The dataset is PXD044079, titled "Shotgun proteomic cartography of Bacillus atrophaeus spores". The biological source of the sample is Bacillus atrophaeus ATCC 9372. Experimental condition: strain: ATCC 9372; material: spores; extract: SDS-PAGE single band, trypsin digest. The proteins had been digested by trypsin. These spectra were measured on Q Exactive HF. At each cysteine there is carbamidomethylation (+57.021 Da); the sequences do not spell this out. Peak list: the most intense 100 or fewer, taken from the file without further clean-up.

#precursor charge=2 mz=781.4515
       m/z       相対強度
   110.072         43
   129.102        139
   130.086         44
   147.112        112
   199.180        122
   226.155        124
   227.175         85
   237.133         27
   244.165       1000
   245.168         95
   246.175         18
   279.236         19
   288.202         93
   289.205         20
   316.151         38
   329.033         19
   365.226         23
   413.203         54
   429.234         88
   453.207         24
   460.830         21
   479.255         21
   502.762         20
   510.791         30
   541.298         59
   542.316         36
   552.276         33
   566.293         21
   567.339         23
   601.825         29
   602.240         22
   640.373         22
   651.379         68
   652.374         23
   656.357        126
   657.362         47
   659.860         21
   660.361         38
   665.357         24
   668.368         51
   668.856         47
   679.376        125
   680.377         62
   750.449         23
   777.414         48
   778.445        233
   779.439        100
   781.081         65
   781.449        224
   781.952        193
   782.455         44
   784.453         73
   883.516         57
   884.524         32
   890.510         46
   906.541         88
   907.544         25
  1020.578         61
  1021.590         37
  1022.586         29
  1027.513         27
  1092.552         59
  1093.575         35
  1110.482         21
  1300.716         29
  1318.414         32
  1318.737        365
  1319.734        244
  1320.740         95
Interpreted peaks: 110.072: imm H, 129.102: y1-18, 130.086: y1-17, 147.112: y1, 199.180: a2, 226.155: y2-18, 227.175: b2, 237.133: internal HV, 244.165: y2, 245.168: y2+i, 316.151: internal ISD, 365.226: internal HVK, 413.203: internal PSID, 429.234: b4, 453.207: internal SDLH, 510.791: y9(2+), 541.298: y5-18, 542.316: b5, 567.339: y10(2+), 651.379: a6, 656.357: y6, 657.362: y6+i, 659.860: b12(2+), 668.368: y12(2+), 679.376: b6, 680.377: b6+i, 750.449: a7, 778.445: b7, 781.449: p(2+), 781.952: p(2+)+i, 782.455: p(2+)+2i, 784.453: y7, 883.516: y8, 884.524: y8+i, 906.541: b8, 907.544: b8+i, 1020.578: y9, 1021.590: y9+i, 1022.586: y9+2i, 1300.716: b12-18, 1318.737: b12, 1319.734: b12+i, 1320.740: b12+2i
Sequence: IISDLHVKPSIDPK (99%)
Monoisotopic mass: 1560.8875 Da | Precursor error: +0.6 ppm | Matched intensity: 83% | Bonds covered: 8 of 13 | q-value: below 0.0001 | From protein: NH(3)-dependent NAD(+) synthetase (nadE, A0ABN3ZMI8) | Taxon: Bacillus atrophaeus